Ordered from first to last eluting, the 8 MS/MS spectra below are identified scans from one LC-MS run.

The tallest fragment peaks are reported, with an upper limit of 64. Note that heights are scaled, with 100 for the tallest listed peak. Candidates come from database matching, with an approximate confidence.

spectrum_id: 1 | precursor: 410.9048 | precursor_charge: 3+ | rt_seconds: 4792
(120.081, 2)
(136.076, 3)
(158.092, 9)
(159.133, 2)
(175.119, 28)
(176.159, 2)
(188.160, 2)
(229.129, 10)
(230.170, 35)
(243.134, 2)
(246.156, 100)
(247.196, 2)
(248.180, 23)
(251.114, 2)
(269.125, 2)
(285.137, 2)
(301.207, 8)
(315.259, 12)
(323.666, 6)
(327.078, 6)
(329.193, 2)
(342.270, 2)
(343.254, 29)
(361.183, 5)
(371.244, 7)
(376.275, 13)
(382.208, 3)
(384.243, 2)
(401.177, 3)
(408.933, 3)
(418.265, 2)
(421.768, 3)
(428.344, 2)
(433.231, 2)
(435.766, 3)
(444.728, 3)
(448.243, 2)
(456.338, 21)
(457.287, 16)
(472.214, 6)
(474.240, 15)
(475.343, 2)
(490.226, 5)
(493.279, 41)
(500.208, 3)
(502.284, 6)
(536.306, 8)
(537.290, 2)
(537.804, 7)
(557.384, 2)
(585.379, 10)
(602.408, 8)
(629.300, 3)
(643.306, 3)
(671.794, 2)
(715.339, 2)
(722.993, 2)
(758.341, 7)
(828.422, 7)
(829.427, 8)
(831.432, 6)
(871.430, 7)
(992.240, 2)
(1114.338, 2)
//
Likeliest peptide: [+229.1629]-ILEREDAR
Probability: 0.99
Modified residues: a TMT 6/10/11-plex tag on the N-terminus
Formula: C49[13C]4H92N15[15N]O17
Mass error: -0.4 ppm
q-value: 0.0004
Source protein: Golgin subfamily A member 4 (GOLGA4, Q13439)
Residues: 2212-2219
Stretches of unproven order: none
Peak annotations:
158.092  y1-NH3
175.119  y1
229.129  y2-NH3
230.170  cleaved tag
243.134  internal-LE
246.156  y2
315.259  a1
323.666  y5 2+
343.254  b1
361.183  y3
371.244  b4 2+
401.177  internal-RED
428.344  a2
435.766  b5 2+
444.728  y7 2+
456.338  b2
472.214  y4-H2O
490.226  y4
493.279  b6 2+
557.384  a3
585.379  b3
629.300  y5-NH3
758.341  y6-NH3
871.430  y7-NH3

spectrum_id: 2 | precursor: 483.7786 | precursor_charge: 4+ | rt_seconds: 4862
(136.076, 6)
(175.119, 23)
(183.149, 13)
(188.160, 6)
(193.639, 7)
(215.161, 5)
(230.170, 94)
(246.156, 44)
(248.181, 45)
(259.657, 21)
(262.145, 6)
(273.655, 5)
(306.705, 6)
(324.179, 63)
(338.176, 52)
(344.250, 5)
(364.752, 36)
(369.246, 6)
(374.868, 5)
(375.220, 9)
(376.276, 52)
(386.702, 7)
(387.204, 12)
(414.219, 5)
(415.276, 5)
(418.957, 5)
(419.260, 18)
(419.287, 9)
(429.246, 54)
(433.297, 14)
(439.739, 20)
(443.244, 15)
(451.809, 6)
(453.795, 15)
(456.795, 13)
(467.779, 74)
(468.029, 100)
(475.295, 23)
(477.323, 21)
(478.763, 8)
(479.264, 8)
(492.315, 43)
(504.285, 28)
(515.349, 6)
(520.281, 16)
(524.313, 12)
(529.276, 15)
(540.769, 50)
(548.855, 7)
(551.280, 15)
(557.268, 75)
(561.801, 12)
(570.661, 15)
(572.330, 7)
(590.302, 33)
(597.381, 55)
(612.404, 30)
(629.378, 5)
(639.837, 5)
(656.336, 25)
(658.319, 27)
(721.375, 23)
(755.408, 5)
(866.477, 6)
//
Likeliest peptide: [+229.1629]-RC[+57.0215]EPIAM[+15.9949]TVPRK[+229.1629]
Probability: 0.99
Modified residues: a TMT 6/10/11-plex tag on the N-terminus, carbamidomethylation on C2, oxidation on M7 and a TMT 6/10/11-plex tag on K12
Formula: C77[13C]8H148N22[15N]2O22S2
Mass error: +0.1 ppm
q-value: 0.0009
Source protein: Coronin-1A (CORO1A, P31146)
Residues: 344-355
Stretches of unproven order: V9-R11
Peak annotations:
193.639  b1 2+
230.170  cleaved tag
273.655  b2 2+
306.705  y3-NH3 2+
338.176  b3 2+
364.752  y4 2+
376.276  y1
386.702  b4 2+
415.276  y5 2+
443.244  b5 2+
467.779  prec-CH4SO 4+
468.029  prec-CH4SO 4+ M+1
478.763  b6 2+
479.264  b6 2+ M+1
492.315  y7-CH4SO 2+
515.349  y2-NH3
524.313  y7 2+
529.276  b2-NH3
597.381  y9-CH4SO 2+
612.404  y3-NH3
629.378  y9 2+
658.319  b3-NH3

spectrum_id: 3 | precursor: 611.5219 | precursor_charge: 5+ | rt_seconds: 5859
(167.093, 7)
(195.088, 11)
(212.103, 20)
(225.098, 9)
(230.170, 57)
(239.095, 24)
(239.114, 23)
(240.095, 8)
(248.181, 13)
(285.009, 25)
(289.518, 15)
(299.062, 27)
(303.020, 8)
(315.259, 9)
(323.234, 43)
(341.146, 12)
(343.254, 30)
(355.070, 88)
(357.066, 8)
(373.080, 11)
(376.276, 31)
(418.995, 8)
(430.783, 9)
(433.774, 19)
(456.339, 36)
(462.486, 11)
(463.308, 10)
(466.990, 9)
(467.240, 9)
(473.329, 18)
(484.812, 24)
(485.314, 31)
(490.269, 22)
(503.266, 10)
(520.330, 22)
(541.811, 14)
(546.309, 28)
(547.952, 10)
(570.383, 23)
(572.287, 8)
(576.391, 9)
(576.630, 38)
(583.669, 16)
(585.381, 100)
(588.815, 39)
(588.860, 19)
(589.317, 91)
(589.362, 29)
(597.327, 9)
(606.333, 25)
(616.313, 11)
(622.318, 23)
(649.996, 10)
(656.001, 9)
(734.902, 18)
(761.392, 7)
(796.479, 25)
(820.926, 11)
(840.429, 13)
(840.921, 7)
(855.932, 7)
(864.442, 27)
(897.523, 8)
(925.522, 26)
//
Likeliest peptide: [+229.1629]-IIEPNEVTHSGDTGVETDGRM[+15.9949]PPK[+229.1629]
Probability: 0.90
Modified residues: a TMT 6/10/11-plex tag on the N-terminus, oxidation on M21 and a TMT 6/10/11-plex tag on K24
Formula: C124[13C]8H215N33[15N]2O45S
Mass error: +6.2 ppm
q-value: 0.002
Source protein: Isoform 3 of Xaa-Pro aminopeptidase 1 (XPNPEP1, Q9NQW7-3)
Residues: 24-47
Stretches of unproven order: P4-N5, V7-D12, T13-G14, V15-M21
Peak annotations:
230.170  cleaved tag
315.259  a1
341.146  internal-EPN
343.254  b1
376.276  y1
456.339  b2
473.329  y2
570.383  y3
585.381  b3
761.392  b12 2+
796.479  b5
840.429  b14 2+
897.523  a6
925.522  b6

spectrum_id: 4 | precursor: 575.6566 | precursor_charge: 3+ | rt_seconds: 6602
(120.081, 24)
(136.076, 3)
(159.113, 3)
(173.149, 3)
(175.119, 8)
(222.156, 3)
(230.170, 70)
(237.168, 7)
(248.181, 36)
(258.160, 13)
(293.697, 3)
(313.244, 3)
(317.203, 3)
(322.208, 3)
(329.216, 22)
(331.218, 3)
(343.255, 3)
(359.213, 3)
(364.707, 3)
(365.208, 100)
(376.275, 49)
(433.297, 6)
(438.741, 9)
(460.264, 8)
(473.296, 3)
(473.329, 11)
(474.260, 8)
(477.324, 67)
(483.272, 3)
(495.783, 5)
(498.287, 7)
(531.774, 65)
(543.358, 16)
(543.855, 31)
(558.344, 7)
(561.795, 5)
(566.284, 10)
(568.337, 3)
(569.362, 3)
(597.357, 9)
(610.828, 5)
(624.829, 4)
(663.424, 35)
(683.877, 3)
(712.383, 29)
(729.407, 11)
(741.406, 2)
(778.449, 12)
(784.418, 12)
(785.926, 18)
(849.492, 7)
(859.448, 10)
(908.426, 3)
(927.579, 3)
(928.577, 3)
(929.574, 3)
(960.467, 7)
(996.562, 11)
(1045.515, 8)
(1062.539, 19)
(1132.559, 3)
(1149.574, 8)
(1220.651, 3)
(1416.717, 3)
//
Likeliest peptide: [+229.1629]-ERVDFADSVTK[+229.1629]
Probability: 0.99
Modified residues: a TMT 6/10/11-plex tag on the N-terminus and a TMT 6/10/11-plex tag on K11
Formula: C70[13C]8H127N17[15N]2O24
Mass error: -1.8 ppm
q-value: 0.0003
Source protein: Unconventional myosin-If (MYO1F, O00160)
Residues: 760-770
Stretches of unproven order: V3-D4
Peak annotations:
120.081  immonium F
230.170  cleaved tag
258.160  b2 2+
331.218  a1
359.213  b1
365.208  b4 2+
376.275  y1
438.741  b5 2+
474.260  b6 2+
477.324  y2
498.287  b2-NH3
531.774  b7 2+
566.284  b8-H2O 2+
597.357  b3-NH3
624.829  b9 2+
663.424  y4
683.877  y10 2+
712.383  b4-NH3
729.407  b4
778.449  y5
849.492  y6
859.448  b5-NH3
996.562  y7
1045.515  b7-NH3
1062.539  b7
1149.574  b8

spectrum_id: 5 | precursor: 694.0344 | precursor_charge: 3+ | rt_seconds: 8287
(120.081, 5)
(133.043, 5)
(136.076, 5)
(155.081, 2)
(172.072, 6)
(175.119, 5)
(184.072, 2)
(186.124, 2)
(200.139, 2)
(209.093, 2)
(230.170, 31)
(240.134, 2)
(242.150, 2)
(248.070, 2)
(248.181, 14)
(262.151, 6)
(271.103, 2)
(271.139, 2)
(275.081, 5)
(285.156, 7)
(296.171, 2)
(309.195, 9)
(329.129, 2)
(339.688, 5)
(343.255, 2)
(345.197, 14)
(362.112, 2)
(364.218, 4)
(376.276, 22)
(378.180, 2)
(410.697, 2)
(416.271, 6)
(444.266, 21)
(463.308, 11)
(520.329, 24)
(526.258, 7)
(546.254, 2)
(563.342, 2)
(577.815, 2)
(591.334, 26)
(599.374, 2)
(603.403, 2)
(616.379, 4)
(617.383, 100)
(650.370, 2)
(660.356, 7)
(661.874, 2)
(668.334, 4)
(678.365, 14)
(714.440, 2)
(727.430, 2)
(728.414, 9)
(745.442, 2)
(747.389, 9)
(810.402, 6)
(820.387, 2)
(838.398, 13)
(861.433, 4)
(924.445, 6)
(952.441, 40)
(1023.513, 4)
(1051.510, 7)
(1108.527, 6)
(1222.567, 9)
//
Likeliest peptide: [+229.1629]-DVFSC[+57.0215]NVGNLQPGSK[+229.1629]
Probability: 0.99
Modified residues: a TMT 6/10/11-plex tag on the N-terminus, carbamidomethylation on C5 and a TMT 6/10/11-plex tag on K15
Formula: C84[13C]8H148N22[15N]2O28S
Mass error: -0.5 ppm
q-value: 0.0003
Source protein: von Willebrand factor A domain-containing protein 5A (VWA5A, O00534)
Residues: 108-122
Stretches of unproven order: none
Peak annotations:
120.081  immonium F
133.043  immonium C(cam)
155.081  internal-PG
172.072  internal-GN
230.170  cleaved tag
242.150  internal-LQ
248.070  internal-SC[+57.0215]
271.139  internal-NVG
275.081  internal-C[+57.0215]N
285.156  internal-GNL
309.195  y4 2+
345.197  b1
362.112  internal-SC[+57.0215]N
364.218  y5-H2O 2+
376.276  y1
416.271  a2
444.266  b2
463.308  y2
520.329  y3
563.342  a3
591.334  b3
599.374  y4-H2O
617.383  y4
650.370  a4
660.356  b4-H2O
678.365  b4
727.430  y5-H2O
728.414  y5-NH3
745.442  y5
810.402  y13-NH3 2+
820.387  b5-H2O
838.398  b5
924.445  a6
952.441  b6
1023.513  a7
1051.510  b7
1108.527  b8
1222.567  b9

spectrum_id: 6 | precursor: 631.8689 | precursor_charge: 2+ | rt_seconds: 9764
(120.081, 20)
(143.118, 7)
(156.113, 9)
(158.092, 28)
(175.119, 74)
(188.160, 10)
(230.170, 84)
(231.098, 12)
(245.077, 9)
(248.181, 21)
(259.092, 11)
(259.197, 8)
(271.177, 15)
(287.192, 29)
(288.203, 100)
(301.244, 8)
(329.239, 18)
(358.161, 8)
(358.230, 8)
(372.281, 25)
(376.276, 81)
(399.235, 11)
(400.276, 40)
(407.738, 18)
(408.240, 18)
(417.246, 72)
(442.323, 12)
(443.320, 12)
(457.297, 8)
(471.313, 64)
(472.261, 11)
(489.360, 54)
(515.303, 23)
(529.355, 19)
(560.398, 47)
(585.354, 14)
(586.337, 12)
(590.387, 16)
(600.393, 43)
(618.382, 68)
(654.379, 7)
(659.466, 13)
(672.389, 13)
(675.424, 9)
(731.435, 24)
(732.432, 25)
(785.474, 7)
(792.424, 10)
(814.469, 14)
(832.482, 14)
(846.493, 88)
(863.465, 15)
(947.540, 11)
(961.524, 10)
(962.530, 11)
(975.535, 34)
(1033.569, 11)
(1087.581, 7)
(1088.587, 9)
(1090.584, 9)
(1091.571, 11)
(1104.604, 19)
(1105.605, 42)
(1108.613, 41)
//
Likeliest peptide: [+229.1629]-GLAFLDELR
Probability: 0.99
Modified residues: a TMT 6/10/11-plex tag on the N-terminus
Formula: C55[13C]4H96N13[15N]O16
Mass error: -0.1 ppm
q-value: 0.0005
Source protein: AT-rich interactive domain-containing protein 2 (ARID2, Q68CP9)
Residues: 16-24
Stretches of unproven order: L5-D6
Peak annotations:
120.081  immonium F
158.092  y1-NH3
175.119  y1
230.170  cleaved tag
245.077  internal-DE
259.197  a1
271.177  y2-NH3
287.192  b1
288.203  y2
358.161  internal-LDE
372.281  a2
399.235  y3-H2O
400.276  b2
417.246  y3
443.320  a3
471.313  b3
590.387  a4
618.382  b4
792.424  y6
846.493  b6
863.465  y7
947.540  a7
975.535  b7

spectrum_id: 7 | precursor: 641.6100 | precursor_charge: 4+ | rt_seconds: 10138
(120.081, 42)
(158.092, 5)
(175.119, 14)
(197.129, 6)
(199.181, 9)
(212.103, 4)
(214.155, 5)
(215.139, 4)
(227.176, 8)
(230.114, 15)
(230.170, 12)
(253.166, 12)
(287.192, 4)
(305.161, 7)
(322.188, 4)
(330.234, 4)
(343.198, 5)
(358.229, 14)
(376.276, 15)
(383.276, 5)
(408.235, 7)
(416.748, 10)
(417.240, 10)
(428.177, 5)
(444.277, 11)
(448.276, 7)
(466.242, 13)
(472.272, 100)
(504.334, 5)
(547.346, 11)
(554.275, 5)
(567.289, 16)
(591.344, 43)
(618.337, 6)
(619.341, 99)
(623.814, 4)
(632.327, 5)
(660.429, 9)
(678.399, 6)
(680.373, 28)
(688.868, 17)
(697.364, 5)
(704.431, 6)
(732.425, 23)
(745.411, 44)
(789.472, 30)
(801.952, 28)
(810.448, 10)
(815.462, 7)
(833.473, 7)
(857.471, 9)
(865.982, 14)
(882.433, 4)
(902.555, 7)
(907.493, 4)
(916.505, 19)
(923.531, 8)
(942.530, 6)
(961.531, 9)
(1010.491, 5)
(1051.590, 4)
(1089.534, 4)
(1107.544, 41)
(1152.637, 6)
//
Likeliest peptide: [+229.1629]-GANFLTQILLRPGASDLTGSFR
Probability: 0.99
Modified residues: a TMT 6/10/11-plex tag on the N-terminus
Formula: C112[13C]4H188N31[15N]O33
Mass error: -0.5 ppm
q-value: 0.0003
Source protein: Dolichol-phosphate mannosyltransferase subunit 1 (DPM1, O60762)
Residues: 167-188
Stretches of unproven order: G13-A14, S15-D16, G19-S20
Peak annotations:
120.081  immonium F
158.092  y1-NH3
175.119  y1
197.129  internal-LT-H2O
199.181  internal-IL-CO
212.103  internal-TQ-H2O
215.139  internal-LT
227.176  internal-IL
230.114  internal-TQ
230.170  cleaved tag
287.192  b1
305.161  y2-NH3
322.188  y2
330.234  a2
343.198  internal-LTQ
358.229  b2
383.276  internal-LLR
428.177  internal-PGASD
444.277  a3
466.242  y4
472.272  b3
554.275  y11 2+
567.289  y5
591.344  a4
619.341  b4
623.814  y12-NH3 2+
632.327  y12 2+
680.373  y6
688.868  y13 2+
704.431  a5
732.425  b5
745.411  y14 2+
801.952  y15 2+
815.462  b6-H2O
833.473  b6
857.471  y16-NH3 2+
865.982  y16 2+
882.433  y8
907.493  y17-H2O 2+
916.505  y17 2+
942.530  b16 2+
961.531  b7
1010.491  y10
1089.534  y11-H2O
1107.544  y11

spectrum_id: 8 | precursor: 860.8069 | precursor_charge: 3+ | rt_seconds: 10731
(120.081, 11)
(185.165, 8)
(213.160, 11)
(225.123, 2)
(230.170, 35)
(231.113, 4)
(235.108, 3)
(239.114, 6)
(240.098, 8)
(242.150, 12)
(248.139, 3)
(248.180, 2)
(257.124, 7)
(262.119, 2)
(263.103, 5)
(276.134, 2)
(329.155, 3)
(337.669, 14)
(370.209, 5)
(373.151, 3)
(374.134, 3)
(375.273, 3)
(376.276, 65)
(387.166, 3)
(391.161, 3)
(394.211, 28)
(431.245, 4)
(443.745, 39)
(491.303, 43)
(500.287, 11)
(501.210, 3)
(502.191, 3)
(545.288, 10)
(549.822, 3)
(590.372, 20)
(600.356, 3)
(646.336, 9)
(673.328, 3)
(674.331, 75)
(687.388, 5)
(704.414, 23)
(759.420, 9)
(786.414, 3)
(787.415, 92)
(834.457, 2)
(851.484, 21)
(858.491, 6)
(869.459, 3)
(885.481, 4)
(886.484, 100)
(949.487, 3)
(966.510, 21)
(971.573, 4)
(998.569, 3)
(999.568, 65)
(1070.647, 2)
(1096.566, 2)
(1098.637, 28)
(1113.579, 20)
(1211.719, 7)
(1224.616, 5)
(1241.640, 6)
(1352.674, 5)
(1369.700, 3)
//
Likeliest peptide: [+229.1629]-SNNEIVLVLQQFDFNVDK[+229.1629]
Probability: 0.99
Modified residues: a TMT 6/10/11-plex tag on the N-terminus and a TMT 6/10/11-plex tag on K18
Formula: C111[13C]8H188N26[15N]2O35
Mass error: -0.5 ppm
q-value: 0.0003
Source protein: SPATS2-like protein (SPATS2L, Q9NUQ6)
Residues: 25-42
Stretches of unproven order: S1-N2
Peak annotations:
120.081  immonium F
185.165  internal-IV-CO
213.160  internal-IV
230.170  cleaved tag
235.108  internal-FD-CO
242.150  internal-LQ
248.139  internal-QF-CO
257.124  internal-QQ
262.119  internal-FN
263.103  internal-FD
276.134  internal-QF
370.209  internal-LQQ
376.276  y1
391.161  internal-QFD
431.245  b2
491.303  y2
545.288  b3
590.372  y3
646.336  a4
674.331  b4
687.388  y4-NH3
704.414  y4
759.420  a5
787.415  b5
834.457  y5-NH3
851.484  y5
858.491  a6
869.459  b6-NH3
886.484  b6
949.487  y6-NH3
966.510  y6
971.573  a7
999.568  b7
1070.647  a8
1098.637  b8
1113.579  y7
1211.719  b9
1224.616  y8-NH3
1241.640  y8
1352.674  y9-NH3
1369.700  y9

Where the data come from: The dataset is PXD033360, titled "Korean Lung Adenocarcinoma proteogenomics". The biological source of the sample is Homo sapiens. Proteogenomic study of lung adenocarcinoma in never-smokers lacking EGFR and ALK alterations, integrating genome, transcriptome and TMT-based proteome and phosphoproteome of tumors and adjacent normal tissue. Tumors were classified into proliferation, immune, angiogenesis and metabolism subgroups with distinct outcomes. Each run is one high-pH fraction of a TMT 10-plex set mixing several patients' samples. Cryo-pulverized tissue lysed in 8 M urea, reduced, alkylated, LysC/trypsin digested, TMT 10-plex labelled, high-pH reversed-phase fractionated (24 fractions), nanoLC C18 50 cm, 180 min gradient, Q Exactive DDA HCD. Recorded for this sample: material: lung tissue; clinical group: never-smoker lung adenocarcinoma without EGFR or ALK alteration; extract: tryptic peptides, high-pH reversed-phase fraction, global proteome; fraction: 6. Digestion: trypsin. Spectra were acquired by HCD fragmentation; the instrument was Q Exactive.